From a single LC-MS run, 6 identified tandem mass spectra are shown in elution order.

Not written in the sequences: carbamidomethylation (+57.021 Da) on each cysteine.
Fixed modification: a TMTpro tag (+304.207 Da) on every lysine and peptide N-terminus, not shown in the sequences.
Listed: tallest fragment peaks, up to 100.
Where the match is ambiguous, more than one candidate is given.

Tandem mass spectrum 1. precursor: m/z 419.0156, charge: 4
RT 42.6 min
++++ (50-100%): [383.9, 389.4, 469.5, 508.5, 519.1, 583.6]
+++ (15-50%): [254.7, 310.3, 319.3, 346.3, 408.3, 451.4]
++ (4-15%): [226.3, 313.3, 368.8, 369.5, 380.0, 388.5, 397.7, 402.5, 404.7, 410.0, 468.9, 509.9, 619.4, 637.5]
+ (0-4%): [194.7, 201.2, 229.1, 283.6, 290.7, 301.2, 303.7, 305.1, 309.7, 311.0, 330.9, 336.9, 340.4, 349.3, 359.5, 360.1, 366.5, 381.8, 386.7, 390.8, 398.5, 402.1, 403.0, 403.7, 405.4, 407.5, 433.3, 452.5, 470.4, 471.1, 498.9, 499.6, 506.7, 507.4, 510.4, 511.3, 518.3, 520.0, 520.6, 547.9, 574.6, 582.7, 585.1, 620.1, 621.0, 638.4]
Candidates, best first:
* KAEVEGK: 99%
Modified residues: only the fixed ones | Chemical formula: C56[13C]21H132N12[15N]6O21 | Calculated monoisotopic mass: 1672.0341 Da
Annotated peaks: 519.1 -> b4(2+), 508.5 -> y2, 583.6 -> b5(2+), 254.7 -> y2(2+), 319.3 -> y3(2+), 451.4 -> y1, 404.7 -> b2(2+), 226.3 -> y1(2+), 637.5 -> y3, 468.9 -> y6(2+), 368.8 -> y4(2+), 638.4 -> y3 iso1, 452.5 -> y1 iso1

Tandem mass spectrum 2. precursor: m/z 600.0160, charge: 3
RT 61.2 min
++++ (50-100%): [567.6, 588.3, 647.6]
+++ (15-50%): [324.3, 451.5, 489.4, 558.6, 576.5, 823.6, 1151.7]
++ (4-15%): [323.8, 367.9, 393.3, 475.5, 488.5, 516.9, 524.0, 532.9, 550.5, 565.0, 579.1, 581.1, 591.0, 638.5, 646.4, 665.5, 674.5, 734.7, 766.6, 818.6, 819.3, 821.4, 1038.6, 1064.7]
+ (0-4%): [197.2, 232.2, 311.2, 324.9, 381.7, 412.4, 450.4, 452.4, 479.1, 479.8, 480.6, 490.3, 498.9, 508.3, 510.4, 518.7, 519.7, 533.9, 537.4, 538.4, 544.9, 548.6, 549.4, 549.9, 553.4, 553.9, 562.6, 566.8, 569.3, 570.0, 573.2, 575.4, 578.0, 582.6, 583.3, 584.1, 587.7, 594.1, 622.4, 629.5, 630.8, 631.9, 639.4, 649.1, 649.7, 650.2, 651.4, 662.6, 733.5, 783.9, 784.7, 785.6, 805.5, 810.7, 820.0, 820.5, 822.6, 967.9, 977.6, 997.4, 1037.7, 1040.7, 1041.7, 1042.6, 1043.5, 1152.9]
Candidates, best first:
* AVYQGPGSSPVK: 99%
Modified residues: only the fixed ones | Chemical formula: C69[13C]14H134N16[15N]4O23 | Calculated monoisotopic mass: 1797.0282 Da
Annotated peaks: 647.6 -> y3, 567.6 -> b9-H2O(2+), 489.4 -> b7(2+), 576.5 -> b9(2+), 324.3 -> y3(2+), 1151.7 -> b9, 451.5 -> y1, 823.6 -> b5, 766.6 -> b4, 532.9 -> b8(2+), 734.7 -> y4, 524.0 -> b8-H2O(2+), 488.5 -> y7(2+), 367.9 -> y4(2+), 674.5 -> b11(2+), 516.9 -> y8(2+), 475.5 -> b2, 638.5 -> b3, 550.5 -> y2, 581.1 -> y9(2+), 1064.7 -> b8, 977.6 -> b7, 639.4 -> b3 iso1, 452.4 -> y1 iso1, 1152.9 -> b9 iso1

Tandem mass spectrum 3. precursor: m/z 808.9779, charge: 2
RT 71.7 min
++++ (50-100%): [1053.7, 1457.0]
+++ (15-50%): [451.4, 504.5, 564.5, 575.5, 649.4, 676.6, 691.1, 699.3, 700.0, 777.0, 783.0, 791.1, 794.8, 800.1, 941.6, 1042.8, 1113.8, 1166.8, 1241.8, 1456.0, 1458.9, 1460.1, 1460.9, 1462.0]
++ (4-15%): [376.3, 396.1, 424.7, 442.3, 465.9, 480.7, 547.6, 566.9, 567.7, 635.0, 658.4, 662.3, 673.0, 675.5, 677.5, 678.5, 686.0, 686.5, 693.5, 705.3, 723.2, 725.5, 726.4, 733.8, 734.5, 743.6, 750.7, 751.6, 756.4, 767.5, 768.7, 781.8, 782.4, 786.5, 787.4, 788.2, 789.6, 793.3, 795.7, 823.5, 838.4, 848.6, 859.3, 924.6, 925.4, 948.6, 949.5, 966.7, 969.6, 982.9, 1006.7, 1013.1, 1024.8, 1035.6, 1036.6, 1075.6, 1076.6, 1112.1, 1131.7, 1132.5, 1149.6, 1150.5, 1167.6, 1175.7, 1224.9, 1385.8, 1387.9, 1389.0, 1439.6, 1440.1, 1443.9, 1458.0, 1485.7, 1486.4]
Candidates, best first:
* AQATFTEIK: 99%
Modified residues: only the fixed ones | Chemical formula: C61[13C]14H123N13[15N]4O21 | Calculated monoisotopic mass: 1615.9431 Da
Annotated peaks: 1053.7 -> b7, 794.8 -> y4, 800.1 -> precursor-H2O(2+), 1166.8 -> b8, 676.6 -> b4, 564.5 -> y2, 451.4 -> y1, 941.6 -> y5, 1241.8 -> y8, 504.5 -> b2, 575.5 -> b3, 1042.8 -> y6, 1113.8 -> y7, 376.3 -> b1, 693.5 -> y3, 924.6 -> b6, 1224.9 -> y8-NH3, 658.4 -> b4-H2O, 677.5 -> b4 iso1, 1024.8 -> y6-H2O, 1167.6 -> b8 iso1

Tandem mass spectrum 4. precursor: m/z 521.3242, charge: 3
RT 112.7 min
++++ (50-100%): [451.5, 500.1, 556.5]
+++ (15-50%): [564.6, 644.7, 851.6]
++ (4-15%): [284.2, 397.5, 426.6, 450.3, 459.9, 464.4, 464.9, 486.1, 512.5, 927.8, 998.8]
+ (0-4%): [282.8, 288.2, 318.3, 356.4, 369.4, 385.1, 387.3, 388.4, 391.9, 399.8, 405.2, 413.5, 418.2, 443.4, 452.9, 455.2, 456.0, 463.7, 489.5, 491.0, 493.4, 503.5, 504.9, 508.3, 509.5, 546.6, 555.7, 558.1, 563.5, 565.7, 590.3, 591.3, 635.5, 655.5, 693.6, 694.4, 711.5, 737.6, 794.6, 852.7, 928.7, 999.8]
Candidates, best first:
* LTAFGGFLK: 99%
Modified residues: only the fixed ones | Chemical formula: C63[13C]14H122N12[15N]4O17 | Calculated monoisotopic mass: 1560.9525 Da
Annotated peaks: 556.5 -> b8(2+), 451.5 -> y1, 500.1 -> b7(2+), 564.6 -> y2, 851.6 -> b6, 998.8 -> b7, 426.6 -> b6(2+), 356.4 -> y3(2+), 852.7 -> b6 iso1, 413.5 -> y5(2+), 794.6 -> b5, 282.8 -> y2(2+), 737.6 -> b4, 565.7 -> y2 iso1, 999.8 -> b7 iso1

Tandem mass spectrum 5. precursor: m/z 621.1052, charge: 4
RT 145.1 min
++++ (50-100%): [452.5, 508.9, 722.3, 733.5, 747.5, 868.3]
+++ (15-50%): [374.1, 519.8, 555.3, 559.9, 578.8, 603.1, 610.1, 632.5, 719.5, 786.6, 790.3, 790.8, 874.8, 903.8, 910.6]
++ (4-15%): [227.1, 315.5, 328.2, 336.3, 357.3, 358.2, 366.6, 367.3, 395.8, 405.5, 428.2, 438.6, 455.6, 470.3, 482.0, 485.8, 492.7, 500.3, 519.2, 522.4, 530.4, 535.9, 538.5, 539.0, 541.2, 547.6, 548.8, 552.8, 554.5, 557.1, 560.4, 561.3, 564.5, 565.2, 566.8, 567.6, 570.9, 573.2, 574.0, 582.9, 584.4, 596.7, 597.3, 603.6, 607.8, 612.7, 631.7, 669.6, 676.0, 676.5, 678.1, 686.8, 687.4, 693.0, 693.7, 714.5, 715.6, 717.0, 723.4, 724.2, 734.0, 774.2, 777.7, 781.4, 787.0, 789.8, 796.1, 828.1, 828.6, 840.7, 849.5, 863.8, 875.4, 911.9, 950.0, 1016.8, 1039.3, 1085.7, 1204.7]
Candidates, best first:
* TLLTGLLDLQAQYPQFISR: 99%
Modified residues: only the fixed ones | Chemical formula: C108[13C]7H186N26[15N]2O32 | Calculated monoisotopic mass: 2480.3964 Da
Annotated peaks: 868.3 -> b13(2+), 747.5 -> y6, 452.5 -> b6(2+), 508.9 -> b7(2+), 733.5 -> y12(2+) or b4, 722.3 -> b11(2+), 790.3 -> y13(2+), 555.3 -> y9(2+), 910.6 -> y7, 786.6 -> b12(2+), 903.8 -> b6, 632.5 -> b3, 676.0 -> y11(2+), 678.1 -> b10-H2O(2+), 875.4 -> y15(2+), 522.4 -> y4, 715.6 -> b4-H2O, 357.3 -> y3-H2O, 1016.8 -> b7

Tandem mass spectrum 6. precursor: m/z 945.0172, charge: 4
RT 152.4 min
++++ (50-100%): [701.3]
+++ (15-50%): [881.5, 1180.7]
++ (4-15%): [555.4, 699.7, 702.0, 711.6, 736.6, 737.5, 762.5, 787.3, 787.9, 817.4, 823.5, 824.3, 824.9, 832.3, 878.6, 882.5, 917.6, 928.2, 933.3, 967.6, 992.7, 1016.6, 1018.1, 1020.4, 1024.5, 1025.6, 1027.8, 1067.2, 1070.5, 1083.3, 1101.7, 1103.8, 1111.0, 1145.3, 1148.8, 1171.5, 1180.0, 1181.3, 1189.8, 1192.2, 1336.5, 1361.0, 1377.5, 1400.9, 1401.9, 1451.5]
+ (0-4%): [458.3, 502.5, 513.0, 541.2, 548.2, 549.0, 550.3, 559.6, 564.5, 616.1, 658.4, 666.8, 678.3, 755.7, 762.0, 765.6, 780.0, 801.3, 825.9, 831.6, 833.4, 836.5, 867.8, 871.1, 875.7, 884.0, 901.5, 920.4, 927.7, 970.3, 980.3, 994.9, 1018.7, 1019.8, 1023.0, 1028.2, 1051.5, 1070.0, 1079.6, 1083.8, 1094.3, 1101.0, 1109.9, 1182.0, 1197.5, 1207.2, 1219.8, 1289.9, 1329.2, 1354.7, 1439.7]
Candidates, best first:
* DGFSLISPPAPFLVDAVTSSAPPLPEDSTLK: 90%
Modified residues: only the fixed ones | Chemical formula: C161[13C]14H276N34[15N]4O53 | Calculated monoisotopic mass: 3776.0421 Da
Annotated peaks: 701.3 -> y10(2+), 1024.5 -> b7, 824.3 -> b5 or b13(2+), 1400.9 -> y10, 1401.9 -> y10 iso1, 711.6 -> b4, 564.5 -> y2, 1289.9 -> b10

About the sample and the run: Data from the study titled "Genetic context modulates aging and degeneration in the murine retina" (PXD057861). Derived from Mus musculus. The digest was prepared with trypsin. Data were collected with CID fragmentation on Orbitrap Eclipse. Fragment masses are of low resolution, good to about 0.5 m/z.